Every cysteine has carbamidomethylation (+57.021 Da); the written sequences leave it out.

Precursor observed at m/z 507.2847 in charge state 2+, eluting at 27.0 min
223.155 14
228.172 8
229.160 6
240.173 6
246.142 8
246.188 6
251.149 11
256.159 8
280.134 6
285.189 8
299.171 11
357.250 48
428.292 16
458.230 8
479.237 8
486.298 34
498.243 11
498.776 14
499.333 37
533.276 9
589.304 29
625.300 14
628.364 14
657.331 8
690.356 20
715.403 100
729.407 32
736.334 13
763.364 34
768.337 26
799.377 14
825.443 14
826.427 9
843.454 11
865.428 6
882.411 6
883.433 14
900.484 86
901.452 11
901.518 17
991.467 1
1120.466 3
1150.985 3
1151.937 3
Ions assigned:
b3 299.171
y3 357.250
y4 428.292
precursor-NH3++ 498.776
y5 499.333
y6 628.364
b7 657.331
y7 715.403
y8-H2O 825.443
y8-NH3 826.427
y8 843.454
y9 900.484
Candidate peptides:
* LGQSEAAPLK: 0.99
PTMs: none | Formula: C44H76N12O15 | Monoisotopic mass: 1012.5553 Da | Error: -0.5 ppm | Backbone bonds with an ion: 7 of 9 | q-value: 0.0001 | Neutral mass: 1012.555 Da | Order taken from the database: P8-K10

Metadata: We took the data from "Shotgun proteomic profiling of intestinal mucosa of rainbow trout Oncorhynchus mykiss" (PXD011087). Sample organism: Oncorhynchus mykiss. Conditions of this sample: material: posterior intestinal mucosa; treatment: mock exposure (sterile tryptic soya broth); time: 3 days post exposure; extract: FASP tryptic digest. Proteolytic enzyme: trypsin. The instrument in this experiment was TripleTOF 5600.